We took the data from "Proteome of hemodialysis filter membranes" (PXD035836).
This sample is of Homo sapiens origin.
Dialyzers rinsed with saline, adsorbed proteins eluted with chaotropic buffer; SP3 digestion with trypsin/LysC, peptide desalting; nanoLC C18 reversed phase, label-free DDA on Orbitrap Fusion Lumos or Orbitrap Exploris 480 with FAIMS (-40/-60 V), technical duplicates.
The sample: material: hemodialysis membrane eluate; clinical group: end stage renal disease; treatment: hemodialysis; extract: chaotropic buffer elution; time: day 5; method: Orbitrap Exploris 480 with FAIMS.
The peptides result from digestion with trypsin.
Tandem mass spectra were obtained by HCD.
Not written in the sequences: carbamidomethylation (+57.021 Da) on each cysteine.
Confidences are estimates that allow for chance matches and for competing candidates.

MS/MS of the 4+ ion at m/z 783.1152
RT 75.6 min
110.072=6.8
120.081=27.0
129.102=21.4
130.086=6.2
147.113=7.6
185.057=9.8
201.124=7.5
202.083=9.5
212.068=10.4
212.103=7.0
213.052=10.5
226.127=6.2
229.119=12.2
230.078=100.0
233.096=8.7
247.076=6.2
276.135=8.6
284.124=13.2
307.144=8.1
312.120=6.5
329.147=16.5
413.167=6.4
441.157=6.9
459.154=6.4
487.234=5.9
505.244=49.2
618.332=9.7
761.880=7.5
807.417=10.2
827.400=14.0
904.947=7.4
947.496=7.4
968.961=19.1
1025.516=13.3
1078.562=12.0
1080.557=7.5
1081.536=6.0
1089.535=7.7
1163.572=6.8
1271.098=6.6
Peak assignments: 147.113 y1 +K; 307.144 y2 +C; 505.244 y4 +PT; 618.332 y5 +I; 947.496 y8 +SNK; 968.961 y16^2; 1025.516 y17^2 +I; 1089.535 y18^2 +Q; 1271.098 y21^2 +DTF; 230.078 b2 +DN; 329.147 b3 +V; 129.102 y1-H2O; 130.086 y1-NH3; 487.234 y4-H2O; 212.068 b2-H2O; 213.052 b2-NH3; 312.120 b3-NH3; 441.157 b4-NH3; 202.083 a2; 201.124 VE-CO internal; 229.119 VE internal; 247.076 MD internal; 276.135 FQ internal; 120.081 Imm-F
Sequence: DNVEMDTFQIECLKDGTWSNKIPTCK
Match confidence: 90%
Monoisotopic mass: 3128.4253 Da; Mass error: +2.0 ppm; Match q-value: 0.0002; Protein match: Mannan-binding lectin serine protease 1 (MASP1, P48740); Precursor neutral mass: 3128.432 Da; Order not fixed by the main ion series: D1-N2, E4-M5, D6-F8, E11-W18, S19-K21, P23-T24